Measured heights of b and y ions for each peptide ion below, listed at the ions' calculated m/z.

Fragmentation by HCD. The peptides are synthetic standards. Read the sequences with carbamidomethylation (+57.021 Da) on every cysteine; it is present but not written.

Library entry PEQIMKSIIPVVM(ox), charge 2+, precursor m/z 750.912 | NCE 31
- 1335.771:60 (b12)
- 1274.721:20 (y11)
- 1236.702:140 (b11)
- 1146.662:30 (y10)
- 1137.634:20 (b10)
- 1040.581:480 (b9)
- 1033.578:30 (y9)
- 927.497:130 (b8)
- 902.538:20 (y8)
- 814.413:50 (b7)
- 727.381:80 (b6)
- 668.389:30 (b12^2)
- 618.855:60 (b11^2)
- 599.286:130 (b5)
- 574.327:70 (y5)
- 569.320:70 (b10^2)
- 520.794:20 (b9^2)
- 468.245:180 (b4)
- 461.243:999 (y4)
- 364.190:30 (y3)
- 355.161:250 (b3)
- 265.122:879 (y2)
- 227.103:110 (b2)
- 166.053:490 (y1)

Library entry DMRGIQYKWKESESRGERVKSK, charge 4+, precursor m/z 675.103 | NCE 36
- 1178.578:37 (b9)
- 999.032:37 (y16^2)
- 992.498:166 (b8)
- 917.500:111 (y15^2)
- 864.403:296 (b7)
- 853.453:999 (y14^2)
- 826.398:55 (b13^2)
- 803.473:74 (y7)
- 765.745:55 (y19^3)
- 760.413:814 (y13^2)
- 746.367:37 (b18^3)
- 718.361:37 (b11^2)
- 701.340:462 (b6)
- 696.365:647 (y12^2)
- 666.357:130 (y16^3)
- 653.840:37 (b10^2)
- 631.844:222 (y11^2)
- 617.409:37 (y5)
- 612.003:55 (y15^3)
- 589.792:148 (b9^2)
- 588.328:55 (y10^2)
- 573.281:185 (b5)
- 569.304:92 (y14^3)
- 523.807:407 (y9^2)
- 507.278:19 (y13^3)
- 461.308:37 (y4)
- 460.197:37 (b4)
- 403.176:55 (b3)
- 351.174:37 (b6^2)
- 234.145:55 (y2)
- 147.113:204 (y1)

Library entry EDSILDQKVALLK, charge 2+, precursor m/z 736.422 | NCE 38
- 1227.767:42 (y11)
- 1212.647:28 (b11)
- 1140.735:69 (y10)
- 1099.563:97 (b10)
- 1027.651:569 (y9)
- 929.457:28 (b8)
- 914.567:500 (y8)
- 801.362:42 (b7)
- 799.540:236 (y7)
- 673.304:42 (b6)
- 671.481:236 (y6)
- 614.387:55 (y11^2)
- 570.871:28 (y10^2)
- 558.277:55 (b5)
- 543.386:402 (y5)
- 514.329:139 (y9^2)
- 457.787:83 (y8^2)
- 445.193:153 (b4)
- 444.318:583 (y4)
- 400.274:14 (y7^2)
- 373.281:208 (y3)
- 332.109:999 (b3)
- 260.197:638 (y2)
- 245.077:777 (b2)
- 147.113:763 (y1)

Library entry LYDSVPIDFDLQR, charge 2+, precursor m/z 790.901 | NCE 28
- 1304.648:80 (y11)
- 1189.621:40 (y10)
- 1102.589:60 (y9)
- 1003.521:999 (y8)
- 906.468:20 (y7)
- 793.384:40 (y6)
- 678.357:70 (y5)
- 578.282:30 (b5)
- 502.264:60 (y8^2)
- 479.214:80 (b4)
- 416.262:40 (y3)
- 392.182:100 (b3)
- 277.155:90 (b2)
- 175.119:40 (y1)

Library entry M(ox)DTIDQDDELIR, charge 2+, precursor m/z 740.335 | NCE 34
- 1332.628:70 (y11)
- 1217.601:230 (y10)
- 1116.553:380 (y9)
- 1003.469:999 (y8)
- 888.442:480 (y7)
- 760.384:260 (y6)
- 645.357:310 (y5)
- 530.330:330 (y4)
- 401.287:140 (y3)
- 364.117:260 (b3)
- 288.203:80 (y2)
- 263.070:739 (b2)
- 175.119:280 (y1)

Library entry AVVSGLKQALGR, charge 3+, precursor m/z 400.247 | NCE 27
- 929.553:40 (y9)
- 842.521:60 (y8)
- 785.499:20 (y7)
- 672.415:150 (y6)
- 564.348:70 (y11^2)
- 544.320:250 (y5)
- 514.814:999 (y10^2)
- 465.280:729 (y9^2)
- 421.764:170 (y8^2)
- 416.262:120 (y4)
- 393.253:30 (y7^2)
- 357.213:20 (b4)
- 345.224:60 (y3)
- 336.711:80 (y6^2)
- 270.181:20 (b3)
- 232.140:40 (y2)
- 175.119:30 (y1)
- 171.113:240 (b2)

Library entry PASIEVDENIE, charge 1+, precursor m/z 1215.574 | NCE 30
- 1068.521:180 (b10)
- 955.437:310 (b9)
- 841.394:190 (b8)
- 712.351:420 (b7)
- 597.324:450 (b6)
- 498.256:999 (b5)
- 369.213:260 (b4)
- 261.145:20 (y2)
- 256.129:460 (b3)
- 169.097:170 (b2)

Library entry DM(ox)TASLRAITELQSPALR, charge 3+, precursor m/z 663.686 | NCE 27
- 1318.667:40 (b12)
- 1205.583:180 (b11)
- 1076.541:70 (b10)
- 1014.558:190 (y9)
- 975.493:100 (b9)
- 913.510:120 (y8)
- 863.994:999 (y16^2)
- 862.409:80 (b8)
- 813.470:400 (y15^2)
- 784.468:140 (y7)
- 777.952:350 (y14^2)
- 767.383:40 (b14^2)
- 734.436:100 (y13^2)
- 677.894:70 (y12^2)
- 671.383:599 (y6)
- 659.837:50 (b12^2)
- 603.295:140 (b11^2)
- 543.325:480 (y5)
- 538.774:100 (b10^2)
- 488.250:70 (b9^2)
- 456.293:300 (y4)
- 435.154:30 (b4)
- 431.708:90 (b8^2)
- 392.737:30 (y7^2)
- 364.117:100 (b3)
- 336.195:30 (y6^2)
- 263.070:300 (b2)
- 228.650:30 (y4^2)
- 175.119:90 (y1)

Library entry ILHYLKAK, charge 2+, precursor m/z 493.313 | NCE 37
- 872.535:80 (y7)
- 839.514:20 (b7)
- 768.477:10 (b6)
- 759.451:420 (y6)
- 640.382:60 (b5)
- 622.392:739 (y5)
- 527.298:220 (b4)
- 459.329:390 (y4)
- 436.771:220 (y7^2)
- 380.229:999 (y6^2)
- 364.234:500 (b3)
- 346.245:250 (y3)
- 227.175:70 (b2)
- 218.150:380 (y2)
- 147.113:370 (y1)

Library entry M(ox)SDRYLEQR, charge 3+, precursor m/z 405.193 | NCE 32
- 708.367:230 (y5)
- 669.266:30 (b5)
- 545.304:280 (y4)
- 533.767:799 (y8^2)
- 506.203:50 (b4)
- 490.251:400 (y7^2)
- 432.738:559 (y6^2)
- 432.220:909 (y3)
- 303.178:999 (y2)
- 235.075:20 (b2)
- 175.119:340 (y1)

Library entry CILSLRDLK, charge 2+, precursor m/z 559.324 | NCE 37
- 971.534:20 (b8)
- 957.609:70 (y8)
- 858.450:300 (b7)
- 844.525:999 (y7)
- 743.423:30 (b6)
- 731.441:460 (y6)
- 644.409:80 (y5)
- 531.325:60 (y4)
- 474.238:10 (b4)
- 422.766:20 (y7^2)
- 387.206:30 (b3)
- 375.224:30 (y3)
- 274.122:310 (b2)
- 260.197:200 (y2)
- 147.113:170 (y1)

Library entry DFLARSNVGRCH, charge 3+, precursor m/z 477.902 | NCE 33
- 829.373:10 (y7)
- 804.400:31 (b7)
- 658.836:41 (y11^2)
- 628.298:21 (y5)
- 585.301:999 (y10^2)
- 558.799:21 (b10^2)
- 528.759:618 (y9^2)
- 493.241:51 (y8^2)
- 376.187:21 (b3)
- 316.107:21 (y2)
- 314.653:21 (y5^2)
- 265.119:10 (y4^2)
- 263.103:165 (b2)
- 156.077:237 (y1)

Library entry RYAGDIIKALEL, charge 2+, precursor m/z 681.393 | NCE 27
- 1205.678:10 (y11)
- 1101.641:90 (b10)
- 988.557:160 (b9)
- 917.520:400 (b8)
- 799.529:60 (y7)
- 789.425:999 (b7)
- 686.445:10 (y6)
- 676.341:290 (b6)
- 615.846:629 (b11^2)
- 573.361:160 (y5)
- 563.257:260 (b5)
- 551.324:689 (b10^2)
- 494.782:709 (b9^2)
- 459.264:50 (b8^2)
- 445.266:50 (y4)
- 391.209:20 (b3)
- 374.229:60 (y3)
- 261.145:80 (y2)
- 132.102:20 (y1)

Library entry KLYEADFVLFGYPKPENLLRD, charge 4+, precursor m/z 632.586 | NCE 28
- 1081.600:140 (y9)
- 1079.577:150 (b9)
- 984.547:30 (y8)
- 966.493:380 (b8)
- 949.490:10 (b16^2)
- 867.425:400 (b7)
- 856.452:430 (y7)
- 830.956:30 (y14^2)
- 781.422:480 (y13^2)
- 759.400:10 (y6)
- 724.880:999 (y12^2)
- 720.356:200 (b6)
- 651.346:859 (y11^2)
- 630.357:40 (y5)
- 622.835:190 (y10^2)
- 605.329:30 (b5)
- 541.304:579 (y9^2)
- 540.292:10 (b9^2)
- 534.292:20 (b4)
- 521.284:10 (y13^3)
- 516.314:20 (y4)
- 492.777:50 (y8^2)
- 483.750:30 (b8^2)
- 483.589:40 (y12^3)
- 434.216:30 (b7^2)
- 428.730:60 (y7^2)
- 403.230:40 (y3)
- 360.682:10 (b6^2)
- 290.146:10 (y2)